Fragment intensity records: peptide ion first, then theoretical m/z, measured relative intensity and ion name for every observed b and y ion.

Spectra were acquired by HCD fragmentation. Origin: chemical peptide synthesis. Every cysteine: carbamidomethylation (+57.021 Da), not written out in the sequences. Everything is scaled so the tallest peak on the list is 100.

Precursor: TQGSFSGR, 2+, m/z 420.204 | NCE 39
175.119	89	y1
230.114	18	b2
232.140	17	y2
319.172	32	y3
466.241	15	y4
553.273	21	y5
610.294	100	y6

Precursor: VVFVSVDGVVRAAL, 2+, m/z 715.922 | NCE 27
132.102	3	y1
199.144	52	b2
203.139	3	y2
274.176	2	y3
346.213	75	b3
430.277	16	y4
445.281	18	b4
493.785	2	y10^2
529.346	18	y5
532.313	10	b5
543.319	2	y11^2
579.338	6	b11^2
614.856	7	b12^2
616.854	8	y12^2
628.414	5	y6
631.381	3	b6
650.375	3	b13^2
666.388	1	y13^2
685.436	37	y7
746.408	4	b7
800.462	58	y8
803.430	3	b8
899.531	27	y9
902.498	3	b9
986.563	100	y10
1001.567	1	b10
1085.631	29	y11
1157.668	3	b11
1228.705	3	b12
1232.700	35	y12
1299.742	1	b13
1331.768	2	y13

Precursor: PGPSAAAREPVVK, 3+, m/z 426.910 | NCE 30
147.113	43	y1
155.081	30	b2
246.181	23	y2
339.166	2	b4
410.203	5	b5
419.214	21	b9^2
435.264	2	y8^2
442.302	12	y4
467.741	19	b10^2
470.782	6	y9^2
481.241	1	b6
514.298	21	y10^2
517.275	19	b11^2
562.825	48	y11^2
566.809	2	b12^2
591.336	100	y12^2
727.446	1	y6
798.483	5	y7
837.421	4	b9
869.520	7	y8
940.557	7	y9
1027.589	10	y10
1033.542	5	b11

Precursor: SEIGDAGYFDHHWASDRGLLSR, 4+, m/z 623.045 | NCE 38
175.119	33	y1
217.082	88	b2
351.224	18	y6^2
433.230	4	y11^3
452.254	5	y8^2
478.916	18	y12^3
487.773	20	y9^2
545.341	15	y5
566.282	12	y14^3
580.812	47	y10^2
620.636	10	y15^3
639.643	19	y16^3
649.342	69	y11^2
663.322	24	y17^3
701.442	10	y6
701.665	6	y18^3
717.871	100	y12^2
720.672	14	y19^3
775.385	29	y13^2
848.919	34	y14^2
930.450	12	y15^2
958.961	22	y16^2
994.480	10	y17^2
1080.504	7	y19^2

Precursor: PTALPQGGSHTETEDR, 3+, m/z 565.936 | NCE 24
175.119	4	y1
199.108	14	b2
270.145	14	b3
290.146	5	y2
383.229	21	b4
444.196	2	y7^2
473.741	2	b10^2
516.223	1	y9^2
520.236	2	y4
524.265	1	b11^2
544.734	3	y10^2
588.786	1	b12^2
608.763	2	y11^2
649.279	3	y5
657.289	100	y12^2
703.831	3	b14^2
713.831	10	y13^2
749.350	32	y14^2
761.344	2	b15^2
799.874	18	y15^2
1088.460	1	y10

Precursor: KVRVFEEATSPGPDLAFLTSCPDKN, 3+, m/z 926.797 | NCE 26
133.061	5	y1
261.156	8	y2
444.751	4	b7^2
473.235	28	y4
480.269	10	b8^2
530.793	11	b9^2
541.253	1	y9^2
574.309	20	b10^2
622.835	3	b11^2
630.409	1	b5
633.266	10	y5
651.346	9	b12^2
699.872	2	b13^2
720.298	14	y6
739.353	13	y13^2
757.386	19	b14^2
759.451	2	b6
767.864	2	y14^2
813.928	24	b15^2
816.390	100	y15^2
821.346	33	y7
849.446	33	b16^2
859.906	17	y16^2
888.494	7	b7
910.430	3	y17^2
922.981	20	b17^2
934.430	22	y8
959.531	7	b8
979.523	16	b18^2
1030.047	8	b19^2
1060.579	10	b9
1073.563	4	b20^2
1081.498	27	y9
1147.611	38	b10
1152.535	19	y10
1153.578	11	b21^2
1265.620	3	y11
1301.685	6	b12

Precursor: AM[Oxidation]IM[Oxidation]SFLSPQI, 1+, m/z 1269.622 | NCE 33
219.080	76	b2
260.160	12	y2
332.164	95	b3
357.213	100	y3
444.245	30	y4
479.199	55	b4
566.231	30	b5
713.300	24	b6
826.384	8	b7
913.416	4	b8

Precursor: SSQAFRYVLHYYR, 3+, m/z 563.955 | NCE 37
175.071	23	b2
175.119	57	y1
303.130	6	b3
319.656	51	y4^2
338.182	21	y2
339.172	7	b6^2
374.167	3	b4
376.198	4	y5^2
420.704	3	b7^2
501.246	88	y3
507.264	4	y7^2
585.314	7	y8^2
638.305	88	y4
658.849	40	y9^2
677.337	18	b6
694.367	100	y10^2
751.389	47	y5
758.396	79	y11^2
801.912	31	y12^2
840.400	19	b7
850.457	16	y6
939.468	19	b8
1013.520	18	y7
1052.552	17	b9

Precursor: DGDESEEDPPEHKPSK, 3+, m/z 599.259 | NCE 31
147.113	2	y1
173.056	16	b2
234.145	2	y2
288.083	24	b3
331.198	10	y3
411.727	7	y7^2
417.125	6	b4
459.293	4	y4
460.253	100	y8^2
504.157	3	b5
517.767	5	y9^2
582.288	8	y10^2
596.352	3	y5
633.200	2	b6
646.810	12	y11^2
690.326	37	y12^2
754.847	14	y13^2
812.360	9	y14^2
822.447	7	y7
840.871	3	y15^2
877.269	5	b8
919.500	25	y8
1034.526	2	y9

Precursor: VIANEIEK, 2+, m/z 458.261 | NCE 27
147.113	2	y1
213.160	18	b2
276.155	3	y2
284.197	1	b3
352.185	1	y6^2
389.239	4	y3
408.727	3	y7^2
518.282	2	y4
527.282	1	b5
632.325	7	y5
703.362	100	y6
816.446	17	y7

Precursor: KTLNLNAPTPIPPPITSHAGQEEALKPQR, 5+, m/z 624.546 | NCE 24
175.119	1	y1
230.150	1	b2
303.178	1	y2
342.706	1	b6^2
356.727	1	y6^2
378.224	3	b7^2
400.230	1	y3
421.248	1	y7^2
426.751	1	b8^2
457.277	1	b4
477.274	3	b9^2
484.251	1	y13^3
517.934	1	y14^3
525.801	2	b10^2
528.325	1	y4
570.361	1	b5
578.309	1	y10^2
582.343	1	b11^2
587.980	3	y16^3
613.828	1	y11^2
620.331	13	y17^3
641.409	1	y5
652.681	100	y18^3
682.357	1	y12^2
684.404	2	b6
690.376	2	y19^3
722.727	2	y20^3
755.441	9	b7
760.078	1	b22^3
776.397	1	y14^2
788.760	1	y22^3
881.466	2	y16^2
929.992	2	y17^2
953.541	6	b9
978.518	5	y18^2
1163.678	1	b11